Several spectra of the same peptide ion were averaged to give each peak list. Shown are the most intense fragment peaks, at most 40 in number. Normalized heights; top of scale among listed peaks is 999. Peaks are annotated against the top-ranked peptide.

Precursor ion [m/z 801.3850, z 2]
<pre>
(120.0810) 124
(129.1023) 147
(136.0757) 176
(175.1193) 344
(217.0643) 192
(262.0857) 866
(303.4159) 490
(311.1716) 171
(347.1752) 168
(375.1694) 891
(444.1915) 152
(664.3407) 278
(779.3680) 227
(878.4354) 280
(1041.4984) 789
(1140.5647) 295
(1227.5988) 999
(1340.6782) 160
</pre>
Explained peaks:
m/z 175.1193: y1 +R
m/z 664.3407: y5
m/z 779.3680: y6 +D
m/z 878.4354: y7 +V
m/z 1041.4984: y8 +Y
m/z 1140.5647: y9 +V
m/z 1227.5988: y10 +S
m/z 1340.6782: y11 +I
m/z 262.0857: b2 +M[+15.9949]N
m/z 375.1694: b3 +I
m/z 311.1716: b3-CH4SO
m/z 444.1915: b4-H2O
m/z 347.1752: a3
m/z 120.0810: immonium F
m/z 136.0757: immonium Y
Putative peptide: M[+15.9949]NISVYVDNLFDR
Conf.: confident
Alternative assignments: none found
Modified residues: oxidation on M1
Formula: C70H108N18O23S
Monoisotopic mass: 1600.7555 Da
Explained intensity: 88%
Backbone bonds with an ion: 8 of 12

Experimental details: Organism: Escherichia coli. The data were collected using HCD fragmentation.